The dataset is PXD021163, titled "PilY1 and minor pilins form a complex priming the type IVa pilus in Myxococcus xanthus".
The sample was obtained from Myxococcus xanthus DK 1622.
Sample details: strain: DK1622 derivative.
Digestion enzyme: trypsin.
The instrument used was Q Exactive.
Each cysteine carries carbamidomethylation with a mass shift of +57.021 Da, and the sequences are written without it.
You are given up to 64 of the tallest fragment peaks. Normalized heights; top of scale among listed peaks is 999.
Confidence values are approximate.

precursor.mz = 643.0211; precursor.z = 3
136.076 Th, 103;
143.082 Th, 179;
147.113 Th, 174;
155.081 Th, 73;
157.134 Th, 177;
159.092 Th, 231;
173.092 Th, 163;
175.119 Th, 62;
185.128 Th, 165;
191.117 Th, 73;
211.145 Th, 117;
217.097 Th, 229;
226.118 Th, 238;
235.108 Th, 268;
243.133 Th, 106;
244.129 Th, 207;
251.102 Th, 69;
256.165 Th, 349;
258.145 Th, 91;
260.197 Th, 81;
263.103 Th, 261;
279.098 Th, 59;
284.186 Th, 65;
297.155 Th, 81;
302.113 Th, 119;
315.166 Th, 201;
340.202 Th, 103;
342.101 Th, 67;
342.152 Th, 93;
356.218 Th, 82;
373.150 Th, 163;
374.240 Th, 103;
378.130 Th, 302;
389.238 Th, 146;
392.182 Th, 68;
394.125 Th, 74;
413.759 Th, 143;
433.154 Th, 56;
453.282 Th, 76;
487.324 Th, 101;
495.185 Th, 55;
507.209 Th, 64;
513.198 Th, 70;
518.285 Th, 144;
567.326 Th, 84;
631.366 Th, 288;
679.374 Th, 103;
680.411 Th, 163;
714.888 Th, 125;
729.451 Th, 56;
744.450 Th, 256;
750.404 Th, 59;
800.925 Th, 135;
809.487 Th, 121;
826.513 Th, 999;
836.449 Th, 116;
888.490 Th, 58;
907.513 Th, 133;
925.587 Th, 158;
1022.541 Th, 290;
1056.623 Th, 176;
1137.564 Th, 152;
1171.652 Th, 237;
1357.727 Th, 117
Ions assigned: 143.082 (b2); 147.113 (y1); 159.092 (Imm-W); 226.118 (internal-ATA-H2O); 244.129 (internal-ATA); 256.165 (b3); 260.197 (y2); 315.166 (internal-ATAA); 373.150 (internal-AWD); 374.240 (y3); 413.759 (y7 2+); 433.154 (internal-WDM); 453.282 (internal-PNKL); 487.324 (y4); 567.326 (internal-PNKLN); 679.374 (y11 2+); 680.411 (internal-PNKLNL); 714.888 (y12 2+); 750.404 (y13 2+); 800.925 (y14 2+); 809.487 (y7-NH3); 826.513 (y7); 836.449 (y15 2+); 925.587 (y8); 1056.623 (y9); 1171.652 (y10); 1357.727 (y11)
Putative peptide: AAIATAAWDMVPNKLNLK
Reliability: 99%
Modified residues: none | Molecular formula: C87H143N23O24S | Precursor error: +0.9 ppm | Explained intensity: 51% | Bond coverage: 14 of 17 | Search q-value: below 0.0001 | Protein: Alginate export domain-containing protein (MXAN_0219, Q1DFS2) | Taxon: Myxococcus xanthus
Probable co-eluting peptide: FDDYLLELEK, charge 2, m/z 642.82; its peaks: 263.103 (b2); 378.130 (b3); 389.238 (y3); 518.285 (y4); 631.366 (y5); 744.450 (y6); 907.513 (y7); 1022.541 (y8); 1137.564 (y9)